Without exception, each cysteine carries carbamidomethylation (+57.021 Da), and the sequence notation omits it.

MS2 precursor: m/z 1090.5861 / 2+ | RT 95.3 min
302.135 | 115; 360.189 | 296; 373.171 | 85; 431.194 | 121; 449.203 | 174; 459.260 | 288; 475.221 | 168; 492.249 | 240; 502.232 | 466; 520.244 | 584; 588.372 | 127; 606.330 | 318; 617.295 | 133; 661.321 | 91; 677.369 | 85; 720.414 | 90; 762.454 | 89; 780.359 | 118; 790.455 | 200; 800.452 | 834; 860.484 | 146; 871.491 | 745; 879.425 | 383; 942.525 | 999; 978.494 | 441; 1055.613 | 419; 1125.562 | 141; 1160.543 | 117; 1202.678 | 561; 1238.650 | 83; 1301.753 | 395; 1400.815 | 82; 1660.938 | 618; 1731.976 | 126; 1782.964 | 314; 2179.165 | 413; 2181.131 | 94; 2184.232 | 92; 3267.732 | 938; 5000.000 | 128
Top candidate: TAEFAPYVVFIAAPDLSQIK (confidence 0.99)
Formula: C104H158N22O29; Precursor mass error: +0.5 ppm; Intensity explained: 72%; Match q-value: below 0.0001; Neutral mass: 2179.158 Da; Stretches of unproven order: T1-E3, P14-D15, L16-K20
Assignments: 942.525 = y9, 800.452 = y7, 871.491 = y8, 1660.938 = y15, 520.244 = b5, 1202.678 = y11, 502.232 = b5-H2O, 978.494 = b9, 1055.613 = y10, 1301.753 = y12, 879.425 = b8, 606.330 = PYVVF internal, 459.260 = PYVV internal, 492.249 = a5, 449.203 = b4, 1125.562 = b10, 617.295 = b6, 588.372 = y5, 1731.976 = y16, 431.194 = b4-H2O, 780.359 = b7, 302.135 = b3, 1238.650 = b11, 1400.815 = y13

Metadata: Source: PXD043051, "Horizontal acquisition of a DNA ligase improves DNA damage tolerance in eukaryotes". Source species: Adineta vaga. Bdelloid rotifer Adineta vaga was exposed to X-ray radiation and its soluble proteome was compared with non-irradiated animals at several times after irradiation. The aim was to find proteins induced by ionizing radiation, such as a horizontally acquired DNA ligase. Sample details: material: whole animal soluble protein extract. Proteins were subjected to digestion with trypsin. Instrument | timsTOF Pro.